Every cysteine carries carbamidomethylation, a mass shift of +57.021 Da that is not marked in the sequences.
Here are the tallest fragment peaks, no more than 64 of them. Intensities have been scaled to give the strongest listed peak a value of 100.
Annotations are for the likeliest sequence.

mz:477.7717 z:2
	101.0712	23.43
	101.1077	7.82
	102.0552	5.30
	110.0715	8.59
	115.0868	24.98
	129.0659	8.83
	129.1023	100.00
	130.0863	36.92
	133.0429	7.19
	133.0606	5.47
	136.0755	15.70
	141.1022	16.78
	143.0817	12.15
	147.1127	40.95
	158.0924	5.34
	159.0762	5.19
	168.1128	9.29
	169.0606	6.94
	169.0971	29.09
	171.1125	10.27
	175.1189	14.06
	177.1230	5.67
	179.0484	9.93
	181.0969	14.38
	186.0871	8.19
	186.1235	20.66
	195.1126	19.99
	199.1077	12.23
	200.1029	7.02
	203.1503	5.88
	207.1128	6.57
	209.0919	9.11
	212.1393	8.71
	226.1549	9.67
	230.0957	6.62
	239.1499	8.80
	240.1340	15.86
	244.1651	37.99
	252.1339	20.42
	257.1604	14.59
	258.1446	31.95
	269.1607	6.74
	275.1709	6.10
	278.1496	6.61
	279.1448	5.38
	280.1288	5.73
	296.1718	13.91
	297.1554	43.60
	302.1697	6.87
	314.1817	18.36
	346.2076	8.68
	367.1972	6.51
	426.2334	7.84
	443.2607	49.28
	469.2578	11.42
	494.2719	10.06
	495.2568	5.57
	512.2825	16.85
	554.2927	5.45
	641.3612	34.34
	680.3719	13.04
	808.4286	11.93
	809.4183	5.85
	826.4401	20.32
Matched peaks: 101.0712 immonium Q, 101.1077 a1, 129.1023 y1-H2O, 130.0863 y1-NH3, 147.1127 y1, 158.0924 GQ-CO internal, 168.1128 b2-H2O, 169.0971 b2-NH3, 171.1125 PT-CO internal, 181.0969 PT-H2O internal, 186.0871 GQ internal, 186.1235 b2, 199.1077 PT internal, 200.1029 AQ internal, 257.1604 y2-H2O, 258.1446 y2-NH3, 275.1709 y2, 296.1718 b3-H2O, 297.1554 b3-NH3, 314.1817 b3, 346.2076 y3, 367.1972 PTPA internal, 426.2334 y4-NH3, 443.2607 y4, 469.2578 precursor-NH3++, 494.2719 b5-H2O, 495.2568 b5-NH3, 512.2825 b5, 641.3612 y6, 680.3719 b7, 808.4286 b8, 809.4183 y8-NH3, 826.4401 y8
Possible identities:
1. KGQPTPAQK - 99%
Calculated monoisotopic mass: 953.5294 Da
Precursor error: -0.6 ppm
Matched intensity: 66%
Bonds covered: 7 of 8
Species: Brugia malayi
Observed mass: 953.529 Da

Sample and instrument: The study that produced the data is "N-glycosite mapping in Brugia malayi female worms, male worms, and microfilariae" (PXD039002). The sample comes from Brugia malayi. Sample conditions: material: microfilariae; time: microfilariae; treatment: PNGase F deglycosylation in 18O water; extract: total tryptic peptides (no enrichment). The enzyme used for digestion was trypsin. Peptides were fragmented with HCD and the spectra were recorded on Q Exactive.